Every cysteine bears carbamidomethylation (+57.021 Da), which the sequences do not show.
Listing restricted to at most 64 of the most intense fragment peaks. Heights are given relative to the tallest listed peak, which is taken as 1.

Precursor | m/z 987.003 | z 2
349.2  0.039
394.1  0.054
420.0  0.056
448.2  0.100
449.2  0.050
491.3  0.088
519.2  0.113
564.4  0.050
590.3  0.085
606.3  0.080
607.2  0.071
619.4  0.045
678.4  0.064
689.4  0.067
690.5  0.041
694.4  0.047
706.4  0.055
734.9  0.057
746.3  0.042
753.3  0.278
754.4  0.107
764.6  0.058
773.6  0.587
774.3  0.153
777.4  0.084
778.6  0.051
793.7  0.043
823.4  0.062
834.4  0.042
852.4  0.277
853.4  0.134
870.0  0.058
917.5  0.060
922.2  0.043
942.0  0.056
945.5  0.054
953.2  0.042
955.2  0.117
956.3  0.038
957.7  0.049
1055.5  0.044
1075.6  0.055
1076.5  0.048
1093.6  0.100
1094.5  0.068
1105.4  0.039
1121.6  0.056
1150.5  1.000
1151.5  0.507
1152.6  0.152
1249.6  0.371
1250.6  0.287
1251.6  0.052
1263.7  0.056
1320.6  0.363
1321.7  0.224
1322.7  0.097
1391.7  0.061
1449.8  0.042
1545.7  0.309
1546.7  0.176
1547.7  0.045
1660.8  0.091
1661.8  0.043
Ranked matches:
- GLAAS(+27.99)PGAAVGQIVFDADSAK | likely
- (+27.99)-GLAASPGAAVGQIVFDADSAK | unlikely
The doubt is over which residue is modified.
Source protein: pyruvate, phosphate dikinase (TCDM_00696, V5BBD4)
Peak annotations (best match):
491.3: y5
606.3: y6
753.3: y7
852.4: y8
1093.6: y10
1150.5: y11
1249.6: y12
1320.6: y13
1391.7: y14
1545.7: y16
773.6: y16++
1660.8: y17
823.4: b10
1121.6: b13
834.4: y8-H2O
1075.6: y10-H2O
564.4: b7-H2O
706.4: b9-H2O
754.4: y7 M+1
853.4: y8 M+1
1094.5: y10 M+1
1151.5: y11 M+1
1250.6: y12 M+1
1321.7: y13 M+1
1546.7: y16 M+1
1661.8: y17 M+1

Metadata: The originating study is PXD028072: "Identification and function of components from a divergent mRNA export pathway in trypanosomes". Source species: Trypanosoma cruzi Dm28c. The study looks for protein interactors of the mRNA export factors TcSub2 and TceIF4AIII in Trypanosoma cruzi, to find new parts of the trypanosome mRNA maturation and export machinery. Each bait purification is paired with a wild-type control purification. Conditions of this sample: strain: Dm28c; genotype: wild type. Enzymatic digestion was performed using trypsin. Instrument = LTQ Orbitrap XL ETD. Fragment m/z values are accurate only to about 0.5.